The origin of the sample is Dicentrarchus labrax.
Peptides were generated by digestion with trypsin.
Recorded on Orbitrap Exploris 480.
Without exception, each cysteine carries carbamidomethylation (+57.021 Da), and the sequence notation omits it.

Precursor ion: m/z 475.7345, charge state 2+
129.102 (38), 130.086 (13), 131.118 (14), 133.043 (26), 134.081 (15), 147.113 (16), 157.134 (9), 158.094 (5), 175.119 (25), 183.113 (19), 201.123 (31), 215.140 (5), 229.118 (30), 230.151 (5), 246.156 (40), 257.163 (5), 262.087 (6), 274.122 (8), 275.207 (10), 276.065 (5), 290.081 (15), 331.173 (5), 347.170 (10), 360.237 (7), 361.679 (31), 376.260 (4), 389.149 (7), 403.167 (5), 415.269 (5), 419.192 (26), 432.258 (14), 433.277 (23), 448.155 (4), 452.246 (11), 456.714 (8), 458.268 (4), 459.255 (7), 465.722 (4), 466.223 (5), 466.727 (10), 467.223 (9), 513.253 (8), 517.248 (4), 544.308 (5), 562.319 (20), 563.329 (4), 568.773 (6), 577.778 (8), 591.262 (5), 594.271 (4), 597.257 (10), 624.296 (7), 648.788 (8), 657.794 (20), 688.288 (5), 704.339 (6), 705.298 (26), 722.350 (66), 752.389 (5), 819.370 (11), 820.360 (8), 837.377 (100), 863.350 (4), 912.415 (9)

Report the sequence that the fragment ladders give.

Precursor at m/z 475.7345 and 2+, hence neutral mass 949.454 Da.

Take water plus a proton (19.018) as the start and read the y series from the C-terminus:
y1 147.113: +128.095 = K
y2 275.207: +128.094 = K
y3 376.260: +101.053 = T
y4 433.277: +57.017 = G
y5 562.319: +129.042 = E
y6 722.350: +160.031 = C(+57.02)
y7 837.377: +115.027 = D
From the end of the y ladder to the whole peptide (MH+): 113.08 = L/I

b series, N-terminal end first, starting from the mass of a proton (1.007):
b2 229.118: +228.111 = possibly D + L/I, or E + V, or M + P
b3 389.149: +160.031 = C(+57.02)

Assigned peptide LDCEGTKK, theoretical mass 949.454 Da. Caveat: nothing in these steps tells L from I.

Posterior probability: 99%
Ions assigned: y1-H2O (129.102), y1-NH3 (130.086), immonium C(cam) (133.043), y1 (147.113), a2 (201.123), b2 (229.118), internal-TK (230.151), internal-CE-CO (262.087), y2 (275.207), internal-DC (276.065), internal-CE (290.081), y6++ (361.679), y3 (376.260), b3 (389.149), y4-H2O (415.269), y7++ (419.192), y4 (433.277), precursor-H2O++ (466.727), precursor-NH3++ (467.223), y5-H2O (544.308), y5 (562.319), y6-H2O (704.339), y6 (722.350), y7-H2O (819.370), y7 (837.377)